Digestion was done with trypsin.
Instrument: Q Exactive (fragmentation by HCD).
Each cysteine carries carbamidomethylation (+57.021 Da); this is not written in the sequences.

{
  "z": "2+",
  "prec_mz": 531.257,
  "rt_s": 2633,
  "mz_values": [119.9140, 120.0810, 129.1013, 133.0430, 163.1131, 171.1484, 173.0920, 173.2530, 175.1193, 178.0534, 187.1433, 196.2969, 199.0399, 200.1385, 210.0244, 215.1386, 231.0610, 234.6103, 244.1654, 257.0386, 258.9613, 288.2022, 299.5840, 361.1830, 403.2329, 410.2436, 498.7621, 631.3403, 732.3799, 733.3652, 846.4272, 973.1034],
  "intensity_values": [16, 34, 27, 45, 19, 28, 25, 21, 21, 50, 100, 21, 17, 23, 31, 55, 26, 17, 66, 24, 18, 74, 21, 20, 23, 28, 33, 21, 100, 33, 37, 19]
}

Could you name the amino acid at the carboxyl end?
Arginine, i.e. R.

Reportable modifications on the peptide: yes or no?
No.

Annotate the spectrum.
y1+ +R = 175.1193 | y2+ +I = 288.2022 | y3+ +D = 403.2329 | y5+ +LD = 631.3403 | y6+ +T = 732.3799 | b2+ +DD = 231.0610

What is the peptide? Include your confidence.
DDVTLDDIR, 99%

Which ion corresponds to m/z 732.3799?
m/z 732.3799 is labelled y6+, which refers to the last 6 residues (TLDDIR), charge 1+.